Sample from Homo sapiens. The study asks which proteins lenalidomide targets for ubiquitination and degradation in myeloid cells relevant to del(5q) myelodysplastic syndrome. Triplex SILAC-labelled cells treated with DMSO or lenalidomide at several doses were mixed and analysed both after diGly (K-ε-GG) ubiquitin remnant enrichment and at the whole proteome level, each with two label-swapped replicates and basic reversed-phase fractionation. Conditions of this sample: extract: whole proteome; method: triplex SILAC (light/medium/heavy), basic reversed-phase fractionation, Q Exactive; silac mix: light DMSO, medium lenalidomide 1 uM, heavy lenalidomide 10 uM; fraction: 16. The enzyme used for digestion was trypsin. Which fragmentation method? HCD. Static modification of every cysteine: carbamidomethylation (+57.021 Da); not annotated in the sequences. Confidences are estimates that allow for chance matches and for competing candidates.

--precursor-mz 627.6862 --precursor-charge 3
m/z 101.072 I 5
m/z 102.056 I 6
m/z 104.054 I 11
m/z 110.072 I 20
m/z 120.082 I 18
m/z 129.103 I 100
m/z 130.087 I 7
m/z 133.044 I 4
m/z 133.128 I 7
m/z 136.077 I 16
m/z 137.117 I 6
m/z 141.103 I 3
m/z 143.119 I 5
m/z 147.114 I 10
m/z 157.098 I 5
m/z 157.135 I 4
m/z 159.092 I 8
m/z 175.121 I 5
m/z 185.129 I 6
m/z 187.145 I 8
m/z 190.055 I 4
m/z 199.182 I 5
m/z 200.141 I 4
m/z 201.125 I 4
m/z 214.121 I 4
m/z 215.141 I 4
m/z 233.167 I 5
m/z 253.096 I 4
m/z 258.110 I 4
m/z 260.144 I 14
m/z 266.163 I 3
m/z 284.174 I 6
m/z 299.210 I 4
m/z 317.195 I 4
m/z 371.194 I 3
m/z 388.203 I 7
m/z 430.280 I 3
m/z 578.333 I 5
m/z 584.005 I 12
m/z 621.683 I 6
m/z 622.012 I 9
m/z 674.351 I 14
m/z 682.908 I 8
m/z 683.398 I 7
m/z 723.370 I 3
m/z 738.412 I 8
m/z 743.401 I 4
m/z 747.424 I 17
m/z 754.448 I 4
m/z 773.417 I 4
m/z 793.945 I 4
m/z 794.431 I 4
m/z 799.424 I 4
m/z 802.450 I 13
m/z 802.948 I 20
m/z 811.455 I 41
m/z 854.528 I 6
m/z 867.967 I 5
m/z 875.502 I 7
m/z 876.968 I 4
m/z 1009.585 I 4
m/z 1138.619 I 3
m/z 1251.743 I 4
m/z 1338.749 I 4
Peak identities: 147.11 = y1 +K | 284.17 = y2 +H | 1009.59 = y8 | 1138.62 = y9 +E | 682.91 = y11²⁺ +IL | 747.42 = y12²⁺ +E | 811.46 = y13²⁺ +Q | 875.50 = y14²⁺ +K | 584.01 = y14³⁺ | 260.14 = b2 +MK | 388.20 = b3 +Q | 867.97 = b14²⁺ | 129.10 = y1-H2O | 130.09 = y1-NH3 | 266.16 = y2-H2O | 738.41 = y12-H2O²⁺ | 802.45 = y13-H2O²⁺ | 802.95 = y13-NH3²⁺ | 621.68 = p-H2O³⁺ | 622.01 = p-NH3³⁺ | 258.11 = internal-QE | 371.19 = internal-QEI | 101.07 = Imm-Q | 102.06 = Imm-E | 104.05 = Imm-M | 110.07 = Imm-H
Potential peptides: {"MKQEILEEVVRELHK": "99%"}
Modifications: none | Monoisotopic mass: 1880.0190 Da | Matched intensity: 62% | Cleavages seen: 8 of 14 | Precursor neutral mass: 1880.037 Da